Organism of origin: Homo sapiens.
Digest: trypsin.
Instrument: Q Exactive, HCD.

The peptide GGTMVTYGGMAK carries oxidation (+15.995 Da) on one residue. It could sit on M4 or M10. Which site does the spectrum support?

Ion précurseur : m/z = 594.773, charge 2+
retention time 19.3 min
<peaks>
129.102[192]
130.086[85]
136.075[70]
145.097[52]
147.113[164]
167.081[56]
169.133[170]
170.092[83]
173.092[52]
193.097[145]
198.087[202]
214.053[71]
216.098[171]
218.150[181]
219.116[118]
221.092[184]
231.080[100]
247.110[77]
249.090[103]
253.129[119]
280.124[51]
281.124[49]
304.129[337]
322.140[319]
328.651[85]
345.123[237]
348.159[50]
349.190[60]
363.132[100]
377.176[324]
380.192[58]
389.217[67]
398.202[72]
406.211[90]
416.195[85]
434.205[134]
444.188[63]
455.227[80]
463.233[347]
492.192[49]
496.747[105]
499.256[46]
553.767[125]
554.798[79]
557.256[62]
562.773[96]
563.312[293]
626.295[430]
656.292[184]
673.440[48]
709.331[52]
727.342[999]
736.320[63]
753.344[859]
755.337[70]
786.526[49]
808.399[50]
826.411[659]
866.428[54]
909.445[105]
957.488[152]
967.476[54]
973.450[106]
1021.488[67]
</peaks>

The residue carrying it is M4: GGTM(+15.99)VTYGGMAK. Agreement with y6 at 626.295, y7 at 727.342 and y8 at 826.411 is found for M4 but not for M10.

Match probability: 99%
Fragment matches: y7 727.342, y8 826.411, y6 626.295, y5 463.233, b4-H2O 345.123, b3-H2O 198.087, y1-H2O 129.102, y2 218.150, b3 216.098, y1 147.113, internal-M(+15.99)V-CO 219.116, y9 973.450, y9-CH4SO 909.445, internal-TM(+15.99) 249.090, internal-TM(+15.99)-H2O 231.080, b4 363.132, precursor-CH4SO++ 562.773, y4 406.211, y1-NH3 130.086, internal-M(+15.99)V 247.110, b5-CH4SO 398.202, imm(Y) 136.075, b5-H2O 444.188, y11-H2O++ 557.256, y3 349.190, y7-H2O 709.331, y8-H2O 808.399, internal-TM(+15.99)V 348.159
Apparently also in the isolation window: GYTLPPHC(+57.02)SR (2+, m/z 594.28): b2 221.092, b3 322.140, y5 656.292, y6 753.344, y7 866.428, y8 967.476